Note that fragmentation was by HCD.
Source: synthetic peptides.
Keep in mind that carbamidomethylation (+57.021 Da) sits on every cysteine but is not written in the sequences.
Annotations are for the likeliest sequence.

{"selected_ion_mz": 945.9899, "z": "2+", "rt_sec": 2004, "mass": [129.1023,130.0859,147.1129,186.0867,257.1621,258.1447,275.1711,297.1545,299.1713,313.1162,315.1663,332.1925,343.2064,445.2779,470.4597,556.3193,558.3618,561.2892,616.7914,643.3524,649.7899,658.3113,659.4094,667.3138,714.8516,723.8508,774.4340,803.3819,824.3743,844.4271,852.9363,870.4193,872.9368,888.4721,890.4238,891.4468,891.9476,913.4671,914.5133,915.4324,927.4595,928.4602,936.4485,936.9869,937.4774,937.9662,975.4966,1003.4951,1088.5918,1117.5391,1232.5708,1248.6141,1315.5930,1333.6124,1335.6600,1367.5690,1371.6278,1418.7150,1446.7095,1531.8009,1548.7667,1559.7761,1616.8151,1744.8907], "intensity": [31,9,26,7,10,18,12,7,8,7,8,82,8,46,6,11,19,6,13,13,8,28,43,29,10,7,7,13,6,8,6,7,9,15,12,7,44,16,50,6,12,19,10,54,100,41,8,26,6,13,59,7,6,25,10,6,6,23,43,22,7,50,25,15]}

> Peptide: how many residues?
Residue count: 17.

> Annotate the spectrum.
y1 +K (147.1129); y2 +Q (275.1711); y3 +G (332.1925); y4 +L (445.2779); y5 +L (558.3618); y6 +T (659.4094); y7 +D (774.4340); y8 +N (888.4721); y10 +SI (1088.5918); y11 +C (1248.6141); y12 +S (1335.6600); y14 +NV (1548.7667); y15²⁺ +R (852.9363); b3 +SVR (343.2064); b5 +NV (556.3193); b6 +S (643.3524); b7 +C (803.3819); b8 +S (890.4238); b9 +I (1003.4951); b10 +N (1117.5391); b11 +D (1232.5708); b11²⁺ (616.7914); b12 +T (1333.6124); b12²⁺ (667.3138); b13 +L (1446.7095); b13²⁺ (723.8508); b14 +L (1559.7761); b15 +G (1616.8151); b16²⁺ +Q (872.9368); y1-H2O (129.1023); y1-NH3 (130.0859); y2-H2O (257.1621); y2-NH3 (258.1447); y3-NH3 (315.1663); y15-NH3²⁺ (844.4271); b12-H2O (1315.5930); b12-H2O²⁺ (658.3113); b13-H2O²⁺ (714.8516); a9 (975.4966); precursor-H2O²⁺ (936.9869); precursor-NH3²⁺ (937.4774); internal GQ (186.0867); internal LGQ (299.1713)

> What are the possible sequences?
SVRNVSCSINDTLLGQK (confidence 99%)

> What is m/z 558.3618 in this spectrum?
m/z 558.3618: y5, the last 5 residues (LLGQK), charge 1+.

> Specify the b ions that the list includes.
b3, b5, b6, b7, b8, b9, b10, b11, b12, b13, b14, b15 and b16.

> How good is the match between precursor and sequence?
We calculate m/z 945.9887, so the error is +1.2 ppm.